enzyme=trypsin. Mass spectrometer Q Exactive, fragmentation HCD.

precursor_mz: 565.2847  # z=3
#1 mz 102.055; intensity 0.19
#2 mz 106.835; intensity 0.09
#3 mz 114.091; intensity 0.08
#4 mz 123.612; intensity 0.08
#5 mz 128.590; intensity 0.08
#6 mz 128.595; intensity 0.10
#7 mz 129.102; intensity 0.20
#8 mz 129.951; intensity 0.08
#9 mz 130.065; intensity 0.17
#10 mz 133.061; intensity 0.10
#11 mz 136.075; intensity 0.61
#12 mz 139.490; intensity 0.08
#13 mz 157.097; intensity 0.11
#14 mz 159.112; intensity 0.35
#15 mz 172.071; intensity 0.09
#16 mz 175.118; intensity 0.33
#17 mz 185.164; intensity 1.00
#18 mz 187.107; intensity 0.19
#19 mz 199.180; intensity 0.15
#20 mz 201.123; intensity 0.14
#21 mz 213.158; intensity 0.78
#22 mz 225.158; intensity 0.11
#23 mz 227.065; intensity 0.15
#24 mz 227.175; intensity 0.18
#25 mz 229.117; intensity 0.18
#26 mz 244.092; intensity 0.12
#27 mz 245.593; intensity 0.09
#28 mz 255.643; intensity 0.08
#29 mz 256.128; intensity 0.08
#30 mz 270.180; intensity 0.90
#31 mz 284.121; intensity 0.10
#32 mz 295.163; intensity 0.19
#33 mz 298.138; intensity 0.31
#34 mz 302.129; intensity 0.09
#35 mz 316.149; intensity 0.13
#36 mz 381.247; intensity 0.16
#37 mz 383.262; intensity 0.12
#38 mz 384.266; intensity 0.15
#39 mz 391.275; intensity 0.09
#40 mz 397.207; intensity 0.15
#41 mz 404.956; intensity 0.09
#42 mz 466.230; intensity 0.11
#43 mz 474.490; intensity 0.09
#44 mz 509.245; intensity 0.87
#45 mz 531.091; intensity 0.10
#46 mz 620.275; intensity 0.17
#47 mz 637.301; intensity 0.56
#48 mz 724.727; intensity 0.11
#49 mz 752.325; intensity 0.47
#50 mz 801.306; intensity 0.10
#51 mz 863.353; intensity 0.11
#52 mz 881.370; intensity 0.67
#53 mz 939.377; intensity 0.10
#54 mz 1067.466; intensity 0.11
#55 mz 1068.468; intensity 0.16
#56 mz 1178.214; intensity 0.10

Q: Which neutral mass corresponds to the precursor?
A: The m/z less the proton mass (1.00728), all multiplied by 3, is 1692.832 Da.

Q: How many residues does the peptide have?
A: 15 residues.

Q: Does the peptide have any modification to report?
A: No, nothing to report.

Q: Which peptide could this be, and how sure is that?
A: {"LVIDSVSVEDQGNYR": "99%"}

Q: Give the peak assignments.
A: 175.118 -> y1, 509.245 -> y4, 637.301 -> y5, 752.325 -> y6, 881.370 -> y7, 1067.466 -> y9, 213.158 -> b2, 620.275 -> y5-NH3, 863.353 -> y7-H2O, 185.164 -> a2, 159.112 -> internal-SV-CO, 172.071 -> internal-GN, 187.107 -> internal-SV, 201.123 -> internal-ID-CO, 229.117 -> internal-ID, 244.092 -> internal-DQ, 298.138 -> internal-IDS-H2O, 316.149 -> internal-IDS, 102.055 -> imm. E, 136.075 -> imm. Y